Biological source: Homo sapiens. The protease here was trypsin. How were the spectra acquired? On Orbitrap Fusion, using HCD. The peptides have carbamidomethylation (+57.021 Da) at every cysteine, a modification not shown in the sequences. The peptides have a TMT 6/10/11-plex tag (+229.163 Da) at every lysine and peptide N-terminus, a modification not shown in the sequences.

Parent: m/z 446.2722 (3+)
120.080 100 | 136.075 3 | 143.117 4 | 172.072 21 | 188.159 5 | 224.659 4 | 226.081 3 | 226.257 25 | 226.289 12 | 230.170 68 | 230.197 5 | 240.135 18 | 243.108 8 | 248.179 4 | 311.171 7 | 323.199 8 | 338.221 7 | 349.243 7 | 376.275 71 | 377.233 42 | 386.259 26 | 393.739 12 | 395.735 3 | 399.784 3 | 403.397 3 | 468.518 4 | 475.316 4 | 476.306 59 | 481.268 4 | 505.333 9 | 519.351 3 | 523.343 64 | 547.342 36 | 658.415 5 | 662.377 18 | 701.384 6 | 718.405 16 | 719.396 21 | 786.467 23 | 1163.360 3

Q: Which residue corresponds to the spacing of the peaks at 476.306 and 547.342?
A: The step is 71.036; alanine (A) has residue mass 71.037 and matches it.

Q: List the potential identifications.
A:
#1 FVADLWK [strong, 95%]

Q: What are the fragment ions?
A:
immonium F	120.080
whole tag	230.170
y3^2	338.221
a1	349.243
y1	376.275
b1	377.233
y4^2	395.735
b2	476.306
a3	519.351
b3	547.342
y3-17	658.415
b4	662.377

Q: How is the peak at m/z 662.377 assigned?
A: m/z 662.377 = b4; the first 4 residues (FVAD), charge 1+.